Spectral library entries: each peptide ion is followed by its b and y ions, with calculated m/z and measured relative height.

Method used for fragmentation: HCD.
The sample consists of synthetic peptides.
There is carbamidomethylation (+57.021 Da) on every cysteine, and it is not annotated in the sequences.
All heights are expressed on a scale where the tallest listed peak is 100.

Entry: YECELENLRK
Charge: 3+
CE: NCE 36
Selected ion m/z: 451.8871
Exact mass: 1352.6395
147.11 9% = y1
265.67 4% = y4^2
293.11 23% = b2
303.21 20% = y2
330.20 5% = y5^2
386.74 10% = y6^2
416.30 23% = y3
451.26 5% = y7^2
453.14 13% = b3
530.34 81% = y4
531.27 41% = y8^2
582.19 5% = b4
595.80 3% = y9^2
659.38 100% = y5
772.47 86% = y6
901.51 45% = y7
1061.54 3% = y8
//

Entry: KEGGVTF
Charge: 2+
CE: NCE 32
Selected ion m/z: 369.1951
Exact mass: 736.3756
166.09 100% = y1
258.14 10% = b2
267.13 16% = y2
315.17 15% = b3
372.19 11% = b4
471.26 25% = b5
572.30 6% = b6
//

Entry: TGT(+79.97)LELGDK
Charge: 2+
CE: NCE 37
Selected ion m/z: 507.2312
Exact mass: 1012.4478
147.11 43% = y1
159.08 42% = b2
262.14 24% = y2
319.16 79% = y3
337.69 4% = y6^2
340.09 13% = b3
432.25 100% = y4
561.29 94% = y5
582.22 1% = b5
674.37 75% = y6
855.39 1% = y7
912.41 2% = y8
//

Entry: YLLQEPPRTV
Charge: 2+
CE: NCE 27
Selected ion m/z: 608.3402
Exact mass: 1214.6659
277.15 50% = b2
285.17 3% = y5^2
375.24 2% = y3
390.24 9% = b3
413.72 5% = y7^2
470.27 12% = y8^2
472.29 5% = y4
518.30 6% = b4
526.81 2% = y9^2
569.34 100% = y5
647.34 9% = b5
698.38 44% = y6
826.44 38% = y7
939.53 38% = y8
1052.61 2% = y9
//

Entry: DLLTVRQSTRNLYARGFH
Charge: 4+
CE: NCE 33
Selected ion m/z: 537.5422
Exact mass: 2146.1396
156.08 41% = y1
229.12 14% = b2
535.95 1% = y13^3
568.97 4% = y14^3
587.30 2% = y5
596.67 2% = b15^3
602.66 43% = y15^3
615.67 2% = b16^3
640.35 100% = y16^3
661.34 1% = y11^2
664.70 4% = b17^3
678.04 4% = y17^3
725.37 1% = y12^2
//

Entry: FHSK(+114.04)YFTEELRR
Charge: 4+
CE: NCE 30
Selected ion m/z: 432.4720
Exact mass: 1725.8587
175.12 13% = y1
222.66 17% = y3^2
285.13 42% = b2
287.18 7% = y4^2
307.66 1% = b4^2
317.51 2% = y7^3
351.70 10% = y5^2
372.17 5% = b3
389.19 8% = b5^2
402.22 79% = y6^2
444.30 2% = y3
475.76 100% = y7^2
481.58 1% = y10^3
527.27 8% = y11^3
557.29 68% = y8^2
573.35 2% = y4
614.30 1% = b4
678.36 1% = y9^2
721.87 1% = y10^2
777.37 2% = b5
803.44 1% = y6
//

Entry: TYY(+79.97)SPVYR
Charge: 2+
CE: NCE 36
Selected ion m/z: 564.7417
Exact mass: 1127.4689
175.12 24% = y1
265.12 17% = b2
267.66 2% = y4^2
338.18 19% = y2
437.25 4% = y3
508.15 7% = b3
514.22 6% = y7^2
534.30 42% = y4
595.18 1% = b4
621.34 60% = y5
864.37 100% = y6
1027.43 10% = y7
//

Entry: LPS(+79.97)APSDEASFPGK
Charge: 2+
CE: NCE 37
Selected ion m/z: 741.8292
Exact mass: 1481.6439
147.11 14% = y1
204.13 22% = y2
211.14 13% = b2
301.19 100% = y3
378.14 10% = b3
448.26 19% = y4
449.18 2% = b4
517.74 19% = y10^2
535.29 10% = y5
606.32 9% = y6
735.37 7% = y7
748.29 2% = b7
850.39 8% = y8
877.33 2% = b8
937.43 13% = y9
1034.48 25% = y10
1105.52 4% = y11
//

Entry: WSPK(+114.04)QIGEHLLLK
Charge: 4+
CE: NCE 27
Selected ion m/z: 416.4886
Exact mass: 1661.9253
147.11 47% = y1
260.20 18% = y2
274.12 26% = b2
307.16 20% = b4^2
312.22 21% = y5^2
371.17 10% = b3
373.28 17% = y3
376.74 4% = y6^2
405.25 100% = y7^2
461.79 75% = y8^2
463.95 86% = y11^3
486.36 20% = y4
492.96 33% = y12^3
525.82 6% = y9^2
613.31 5% = b4
623.42 22% = y5
741.37 9% = b5
752.47 7% = y6
809.49 45% = y7
922.57 5% = y8
//

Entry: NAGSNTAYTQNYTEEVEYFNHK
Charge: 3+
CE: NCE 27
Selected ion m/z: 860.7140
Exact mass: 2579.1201
147.11 4% = y1
186.09 93% = b2
243.11 25% = b3
284.17 11% = y2
330.14 21% = b4
398.21 13% = y3
444.18 6% = b5
468.73 3% = y7^2
533.25 5% = y8^2
597.77 5% = y9^2
616.27 4% = b7
648.30 16% = y10^2
708.35 47% = y5
729.83 11% = y11^2
779.33 5% = b8
786.85 10% = y12^2
837.39 52% = y6
850.88 15% = y13^2
901.41 66% = y14^2
936.46 27% = y7
982.94 100% = y15^2
1008.44 4% = b10
1018.46 71% = y16^2
1065.50 26% = y8
1068.98 36% = y17^2
1122.48 4% = b11
1126.00 46% = y18^2
1169.52 20% = y19^2
1194.54 32% = y9
1198.03 79% = y20^2
1295.59 34% = y10
1458.65 5% = y11
1572.70 12% = y12
//

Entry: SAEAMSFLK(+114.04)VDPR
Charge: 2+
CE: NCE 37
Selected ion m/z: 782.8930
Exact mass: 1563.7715
159.08 13% = b2
175.12 12% = y1
272.17 100% = y2
288.12 14% = b3
359.16 8% = b4
387.20 1% = y3
486.27 2% = y4
490.20 1% = b5
728.40 4% = y5
841.49 5% = y6
988.56 6% = y7
1075.59 11% = y8
1206.63 6% = y9
1277.67 4% = y10
//

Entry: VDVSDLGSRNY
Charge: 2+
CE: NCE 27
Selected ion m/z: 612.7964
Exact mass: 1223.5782
182.08 9% = y1
215.10 38% = b2
296.12 4% = y2
314.17 16% = b3
401.20 7% = b4
452.23 7% = y3
456.21 1% = y8^2
505.75 4% = y9^2
516.23 7% = b5
522.26 5% = b10^2
539.26 14% = y4
596.28 72% = y5
629.31 4% = b6
709.36 40% = y6
824.39 40% = y7
911.42 100% = y8
929.47 6% = b9
1010.49 35% = y9
1043.51 4% = b10
1125.52 22% = y10
//

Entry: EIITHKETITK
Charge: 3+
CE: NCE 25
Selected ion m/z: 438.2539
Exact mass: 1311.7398
147.11 9% = y1
243.13 3% = b2
248.16 6% = y2
360.22 6% = y6^2
428.75 36% = y7^2
462.29 6% = y4
479.27 91% = y8^2
535.81 100% = y9^2
583.82 6% = b10^2
591.33 9% = y5
592.36 6% = y10^2
719.43 9% = y6
//

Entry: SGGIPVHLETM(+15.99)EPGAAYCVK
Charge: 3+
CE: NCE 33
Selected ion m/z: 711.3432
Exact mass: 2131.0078
136.08 12% = Y immonium
145.06 14% = b2
147.11 14% = y1
202.08 56% = b3
246.18 9% = y2
315.17 17% = b4
406.21 28% = y3
433.22 60% = y8^2
569.28 26% = y4
571.25 1% = y10^2
640.31 25% = y5
648.35 9% = b7
711.35 40% = y6
761.43 9% = b8
768.37 47% = y7
811.37 16% = y14^2
860.91 2% = y15^2
865.42 100% = y8
890.47 16% = b9
909.43 14% = y16^2
991.52 9% = b10
994.47 12% = y9
1138.56 5% = b11
1242.55 4% = y11
1267.60 10% = b12
1371.59 2% = y12
1421.67 2% = b14
//